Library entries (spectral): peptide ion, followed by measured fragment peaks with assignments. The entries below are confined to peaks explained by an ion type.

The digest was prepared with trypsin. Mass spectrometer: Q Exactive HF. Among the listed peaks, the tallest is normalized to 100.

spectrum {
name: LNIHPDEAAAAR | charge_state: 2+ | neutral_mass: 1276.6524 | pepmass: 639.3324
Mass	height	Annotation
175.118	8	y(1)+
211.107	2	b(2)-NH3+
223.155	5	internal IH-CO
228.134	29	b(2)+
251.149	7	internal IH
341.216	3	b(3)+
400.697	2	y(8)++
450.280	12	a(4)+
459.267	6	y(5)+
460.221	8	y(9)-H2O++
469.227	9	y(9)++
478.277	7	b(4)+
588.310	15	y(6)+
703.338	6	y(7)+
800.386	100	y(8)+
937.452	14	y(9)+
1050.528	2	y(10)+
}
Conf.: 99%

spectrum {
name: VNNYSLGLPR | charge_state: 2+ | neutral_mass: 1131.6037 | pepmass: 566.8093
Mass	height	Annotation
175.118	18	y(1)+
214.117	53	b(2)+
255.144	19	y(2)-NH3+
272.171	49	y(2)+
328.161	15	b(3)+
442.273	75	y(4)+
555.359	42	y(5)+
642.390	100	y(6)+
805.452	45	y(7)+
919.494	51	y(8)+
1033.531	16	y(9)+
}
Conf.: 99%